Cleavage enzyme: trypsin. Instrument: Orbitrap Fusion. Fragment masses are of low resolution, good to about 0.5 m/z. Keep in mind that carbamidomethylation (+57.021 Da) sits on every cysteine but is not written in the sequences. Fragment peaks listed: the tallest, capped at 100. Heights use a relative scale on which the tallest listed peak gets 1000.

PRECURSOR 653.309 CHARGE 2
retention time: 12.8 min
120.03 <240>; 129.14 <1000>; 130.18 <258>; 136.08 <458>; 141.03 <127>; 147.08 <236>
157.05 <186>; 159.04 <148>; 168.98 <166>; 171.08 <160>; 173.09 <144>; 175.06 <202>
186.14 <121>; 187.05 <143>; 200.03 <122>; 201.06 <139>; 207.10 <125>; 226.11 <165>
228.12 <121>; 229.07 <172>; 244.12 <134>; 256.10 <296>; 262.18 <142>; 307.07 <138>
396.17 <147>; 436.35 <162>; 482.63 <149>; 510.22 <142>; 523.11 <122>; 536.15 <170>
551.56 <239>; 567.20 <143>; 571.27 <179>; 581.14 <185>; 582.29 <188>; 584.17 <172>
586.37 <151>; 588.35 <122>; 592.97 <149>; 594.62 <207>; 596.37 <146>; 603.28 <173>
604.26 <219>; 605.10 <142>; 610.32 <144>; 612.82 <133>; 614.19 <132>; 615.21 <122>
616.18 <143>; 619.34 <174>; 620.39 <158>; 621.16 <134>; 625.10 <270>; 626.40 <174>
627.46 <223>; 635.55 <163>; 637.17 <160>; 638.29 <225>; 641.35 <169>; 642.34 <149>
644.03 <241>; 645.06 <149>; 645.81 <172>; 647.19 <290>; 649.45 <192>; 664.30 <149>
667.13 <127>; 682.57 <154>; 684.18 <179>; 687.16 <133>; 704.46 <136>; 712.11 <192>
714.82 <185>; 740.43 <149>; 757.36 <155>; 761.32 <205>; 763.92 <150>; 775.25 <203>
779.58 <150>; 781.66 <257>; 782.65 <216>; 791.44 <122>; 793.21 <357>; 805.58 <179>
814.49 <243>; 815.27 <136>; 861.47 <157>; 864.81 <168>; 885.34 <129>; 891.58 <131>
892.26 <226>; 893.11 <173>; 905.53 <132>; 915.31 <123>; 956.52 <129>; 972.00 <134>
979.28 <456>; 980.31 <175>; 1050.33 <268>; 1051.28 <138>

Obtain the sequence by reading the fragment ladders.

Precursor m/z 653.309, charge 2+, neutral mass 1304.603 Da.

The y ladder begins at 19.018 (water plus a proton) and is read from the C-terminus:
y1 147.08: +128.06 = K/Q
y2 307.07: +159.99 = C(+57.02)
y4 536.15: +229.08 = a gap that could be D + N, or K/Q + T
y5 664.30: +128.15 = K/Q
y6 793.21: +128.91 = E
y7 892.26: +99.05 = V
y8 979.28: +87.02 = S
y9 1050.33: +71.05 = A
End of the y ladder to MH+: 255.28 = a gap that could be R + V

b series, read from the N-terminus, beginning at a proton (1.007):
b(n) 157.05: +156.04 = a gap that could be R, or G + V
b(n) 256.10: +99.05 = V

Sequence with mass gaps: [gap 156.04]VASVE(K/Q)[gap 229.08]C(K/Q).

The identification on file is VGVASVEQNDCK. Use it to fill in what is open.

VG weighs 156.090, for the gap of 156.04.
ND weighs 229.070, for the gap of 229.08.
Calculated mass 1304.603 Da; observed 1304.603 Da.

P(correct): 99%
Fragment matches: 129.14: a2 or y1-H2O, 147.08: y1, 157.05: b2, 228.12: a3, 256.10: b3, 307.07: y2, 396.17: b5-H2O, 536.15: y4, 647.19: y5-NH3, 664.30: y5, 775.25: y6-H2O, 793.21: y6, 892.26: y7, 979.28: y8, 980.31: y8 isotope, 1050.33: y9, 1051.28: y9 isotope